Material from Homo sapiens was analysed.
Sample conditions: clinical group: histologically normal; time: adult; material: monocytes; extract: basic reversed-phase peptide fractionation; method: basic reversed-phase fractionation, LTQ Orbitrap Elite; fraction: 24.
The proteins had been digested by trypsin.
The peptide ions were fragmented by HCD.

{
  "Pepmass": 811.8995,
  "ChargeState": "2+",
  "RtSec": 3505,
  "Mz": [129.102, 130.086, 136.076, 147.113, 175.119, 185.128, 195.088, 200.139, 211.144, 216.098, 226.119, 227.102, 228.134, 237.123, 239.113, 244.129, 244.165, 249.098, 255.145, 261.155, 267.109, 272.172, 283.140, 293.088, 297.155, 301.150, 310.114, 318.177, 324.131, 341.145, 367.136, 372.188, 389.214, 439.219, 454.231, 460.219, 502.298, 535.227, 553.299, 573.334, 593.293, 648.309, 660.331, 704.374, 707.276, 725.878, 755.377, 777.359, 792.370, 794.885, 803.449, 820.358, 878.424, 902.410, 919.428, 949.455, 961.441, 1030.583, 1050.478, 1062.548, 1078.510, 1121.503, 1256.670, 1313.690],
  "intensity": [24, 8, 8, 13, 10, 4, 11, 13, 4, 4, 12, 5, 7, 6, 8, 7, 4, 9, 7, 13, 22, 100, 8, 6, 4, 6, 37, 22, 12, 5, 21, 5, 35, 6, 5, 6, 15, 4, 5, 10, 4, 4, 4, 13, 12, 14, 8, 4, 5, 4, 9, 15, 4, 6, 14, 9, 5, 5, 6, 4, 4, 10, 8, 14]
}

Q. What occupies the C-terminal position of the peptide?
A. Residue: lysine (K).

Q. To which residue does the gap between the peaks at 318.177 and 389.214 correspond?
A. A gap of 71.037 fits alanine (A), residue mass 71.037.

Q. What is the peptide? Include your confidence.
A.
#1 [+43.0058]-EHGPENIVMAIAGNK: 0.99

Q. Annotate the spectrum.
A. 129.102 y1-H2O+, 130.086 y1-NH3+, 147.113 y1+, 185.128 AI internal, 195.088 HG internal, 200.139 NI-CO internal, 227.102 PE internal, 228.134 NI internal, 244.129 y2-NH3+, 261.155 y2+, 301.150 y3-NH3+, 310.114 b2+, 318.177 y3+, 341.145 PEN internal, 367.136 b3+, 372.188 y4-NH3+, 389.214 y4+, 454.231 PENI internal, 460.219 b8++, 502.298 y5+, 553.299 PENIV internal, 573.334 y6+, 704.374 y7+, 707.276 b6+, 725.878 y14++, 803.449 y8+, 820.358 b7+, 919.428 b8+, 1121.503 b10+, 1256.670 y12+, 1313.690 y13+